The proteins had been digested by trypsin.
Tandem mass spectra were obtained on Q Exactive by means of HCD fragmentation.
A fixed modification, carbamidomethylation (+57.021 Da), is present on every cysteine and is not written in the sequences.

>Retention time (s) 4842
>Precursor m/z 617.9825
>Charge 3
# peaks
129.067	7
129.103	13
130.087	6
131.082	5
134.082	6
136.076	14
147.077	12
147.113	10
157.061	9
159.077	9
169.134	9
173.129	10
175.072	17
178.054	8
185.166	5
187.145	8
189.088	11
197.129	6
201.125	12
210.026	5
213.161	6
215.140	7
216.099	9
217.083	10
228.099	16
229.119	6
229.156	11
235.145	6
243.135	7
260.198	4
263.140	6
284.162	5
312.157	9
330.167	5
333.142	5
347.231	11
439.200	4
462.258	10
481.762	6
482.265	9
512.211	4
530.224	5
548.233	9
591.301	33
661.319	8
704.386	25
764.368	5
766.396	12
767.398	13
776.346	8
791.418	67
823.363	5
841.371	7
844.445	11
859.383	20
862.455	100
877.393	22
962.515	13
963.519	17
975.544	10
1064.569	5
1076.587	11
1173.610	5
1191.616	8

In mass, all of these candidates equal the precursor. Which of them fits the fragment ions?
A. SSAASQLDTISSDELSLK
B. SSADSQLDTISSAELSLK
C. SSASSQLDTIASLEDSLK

SSASSQLDTIASLEDSLK, listed as C. For the b and y ions, the match counts are 6 for A, 4 for B and 17 for C.

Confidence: high
Peak identities:
y8+ 862.455
y7+ 791.418
y5+ 591.301
y6+ 704.386
b9+ 877.393
b9-H2O+ 859.383
b2+ 175.072
b3-H2O+ 228.099
y1-H2O+ 129.103
internal SL 201.125
a2+ 147.077
y3+ 347.231
internal DT-CO 189.088
y8-H2O+ 844.445
y10+ 1076.587
internal SL-CO 173.129
y1+ 147.113
y4+ 462.258
y9+ 975.544
internal DT 217.083
b2-H2O+ 157.061
internal SA 159.077
b6+ 548.233
internal SQ 216.099
internal LDT-H2O 312.157
b7+ 661.319
internal TI-CO 187.145
y11+ 1191.616
b8+ 776.346
internal TI 215.140
internal LE 243.135
y1-NH3+ 130.087
internal TI-H2O 197.129
internal LD 229.119
b6-H2O+ 530.224
y11-H2O+ 1173.610
internal LDT 330.167
internal SA-CO 131.082
b4+ 333.142
y2+ 260.198